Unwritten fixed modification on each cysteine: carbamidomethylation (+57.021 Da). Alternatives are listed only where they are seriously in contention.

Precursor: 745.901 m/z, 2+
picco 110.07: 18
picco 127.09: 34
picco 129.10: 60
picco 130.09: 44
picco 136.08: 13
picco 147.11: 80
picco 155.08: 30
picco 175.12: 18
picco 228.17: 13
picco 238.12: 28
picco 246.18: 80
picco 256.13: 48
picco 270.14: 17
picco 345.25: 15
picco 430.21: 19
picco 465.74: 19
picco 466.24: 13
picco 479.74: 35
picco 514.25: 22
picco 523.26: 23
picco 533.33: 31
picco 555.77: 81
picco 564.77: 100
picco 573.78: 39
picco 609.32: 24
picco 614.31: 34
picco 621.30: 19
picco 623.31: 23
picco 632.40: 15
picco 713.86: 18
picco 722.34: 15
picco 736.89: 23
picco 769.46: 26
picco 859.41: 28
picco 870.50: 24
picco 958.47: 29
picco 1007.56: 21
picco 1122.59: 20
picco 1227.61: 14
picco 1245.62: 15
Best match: GPTLDHTHVSTVVK
Assignment confidence: confident, 99%
Mods: none
Matched intensity: 83%
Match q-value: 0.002
Termini: one end was not made by the enzyme
Order taken from the database: G1-P2
Fragment assignments:
- H immonium, 110.07
- a2, 127.09
- y1-H2O, 129.10
- y1-NH3, 130.09
- y1, 147.11
- b2, 155.08
- y2-H2O, 228.17
- b3-H2O, 238.12
- y2, 246.18
- b3, 256.13
- y3, 345.25
- b8(2+), 430.21
- b9(2+), 479.74
- b10-H2O(2+), 514.25
- b10(2+), 523.26
- y5, 533.33
- b11-H2O(2+), 564.77
- b11(2+), 573.78
- b12-H2O(2+), 614.31
- b6, 621.30
- b12(2+), 623.31
- y6, 632.40
- b7, 722.34
- p-H2O(2+), 736.89
- y7, 769.46
- b8, 859.41
- y8, 870.50
- b9, 958.47
- y9, 1007.56
- y10, 1122.59
- b12-H2O, 1227.61
- b12, 1245.62

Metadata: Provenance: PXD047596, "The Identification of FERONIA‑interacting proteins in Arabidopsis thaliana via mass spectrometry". The specimen is from Arabidopsis thaliana. Proteins were digested with trypsin. Instrument: Q Exactive HF-X (fragmentation by HCD).